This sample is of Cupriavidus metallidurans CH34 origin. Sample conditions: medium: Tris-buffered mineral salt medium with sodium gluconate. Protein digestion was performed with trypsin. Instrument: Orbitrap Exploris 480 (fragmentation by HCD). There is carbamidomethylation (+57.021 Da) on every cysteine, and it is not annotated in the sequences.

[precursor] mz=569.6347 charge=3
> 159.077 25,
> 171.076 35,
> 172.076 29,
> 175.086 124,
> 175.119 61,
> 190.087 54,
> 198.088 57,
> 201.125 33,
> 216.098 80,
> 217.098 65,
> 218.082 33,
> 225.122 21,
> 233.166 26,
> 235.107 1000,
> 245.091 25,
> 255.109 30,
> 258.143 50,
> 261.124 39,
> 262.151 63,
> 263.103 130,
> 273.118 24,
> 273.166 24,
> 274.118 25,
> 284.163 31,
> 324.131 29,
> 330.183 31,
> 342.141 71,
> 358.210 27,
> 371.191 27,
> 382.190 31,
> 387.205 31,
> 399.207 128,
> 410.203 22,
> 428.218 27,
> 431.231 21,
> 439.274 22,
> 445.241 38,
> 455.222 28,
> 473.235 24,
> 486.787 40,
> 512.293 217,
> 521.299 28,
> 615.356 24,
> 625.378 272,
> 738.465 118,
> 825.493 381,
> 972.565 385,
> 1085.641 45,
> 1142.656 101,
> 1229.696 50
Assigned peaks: int. AS at 159.077, y1+ at 175.119, int. SGA-H2O at 198.088, int. SI at 201.125, int. SGA at 216.098, a2+ at 235.107, b2-H2O+ at 245.091, int. SGL at 258.143, y2+ at 262.151, b2+ at 263.103, int. GASG at 273.118, y3-NH3+ at 382.190, y3+ at 399.207, y8++ at 486.787, y4+ at 512.293, y11++ at 615.356, y5+ at 625.378, y6+ at 738.465, y7+ at 825.493, y8+ at 972.565, y9+ at 1085.641, y10+ at 1142.656, y11+ at 1229.696
Top hit: DFSGASGLFSIILHSR
Confidence in the match: 0.99
Calculated mass: 1705.8788 Da
Precursor error: +2.0 ppm
Backbone bonds with an ion: 12 of 15
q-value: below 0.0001
Protein: Cystathionine beta-lyase, PLP-dependent (metC, Q1LNM9)
Position in protein: 305-320
Organism: Cupriavidus metallidurans
Observed mass: 1705.882 Da
Residues whose order the peaks leave open: D1-F2, S3-A5